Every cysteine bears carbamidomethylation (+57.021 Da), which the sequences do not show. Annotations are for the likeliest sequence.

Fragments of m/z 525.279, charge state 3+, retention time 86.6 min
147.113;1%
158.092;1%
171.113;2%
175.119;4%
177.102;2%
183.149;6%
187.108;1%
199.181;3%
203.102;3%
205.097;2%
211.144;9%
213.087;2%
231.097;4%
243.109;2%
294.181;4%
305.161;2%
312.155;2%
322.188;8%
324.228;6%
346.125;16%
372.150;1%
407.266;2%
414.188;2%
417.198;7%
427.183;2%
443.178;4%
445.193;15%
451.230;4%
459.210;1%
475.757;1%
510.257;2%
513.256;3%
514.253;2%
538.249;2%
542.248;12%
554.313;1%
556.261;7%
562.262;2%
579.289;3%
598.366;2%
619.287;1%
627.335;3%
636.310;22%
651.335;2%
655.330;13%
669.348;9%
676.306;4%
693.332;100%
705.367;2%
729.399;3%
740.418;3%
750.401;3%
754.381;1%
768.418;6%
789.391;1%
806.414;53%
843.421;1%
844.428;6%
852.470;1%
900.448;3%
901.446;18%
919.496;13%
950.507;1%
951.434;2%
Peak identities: 175.119 = y1+; 322.188 = y2+; 451.230 = y3+; 579.289 = y4+; 636.310 = y5+; 693.332 = y6+; 806.414 = y7+; 919.496 = y8+; 231.097 = b2+; 346.125 = b3+; 445.193 = b4+; 542.248 = b5+; 655.330 = b6+; 768.418 = b7+; 158.092 = y1-NH3+; 305.161 = y2-NH3+; 562.262 = y4-NH3+; 619.287 = y5-NH3+; 676.306 = y6-NH3+; 789.391 = y7-NH3+; 213.087 = b2-H2O+; 427.183 = b4-H2O+; 750.401 = b7-H2O+; 203.102 = a2+; 417.198 = a4+; 514.253 = a5+; 627.335 = a6+; 740.418 = a7+; 171.113 = int. IG; 183.149 = int. PI-CO; 211.144 = int. PI; 243.109 = int. GGQ; 312.155 = int. DVP; 324.228 = int. PII; 372.150 = int. GGQE
Possible peptides:
  TEDVPIIIGGQEFR [near certain, 99%]
Mods: none
Elemental formula: C70H112N18O23
Calculated mass: 1572.8148 Da
Matched intensity: 79%
Residues whose order the peaks leave open: T1-E2

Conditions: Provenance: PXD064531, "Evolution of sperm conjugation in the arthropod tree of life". Protease for the digest: trypsin. Measurements were performed with Orbitrap Fusion Lumos as the instrument.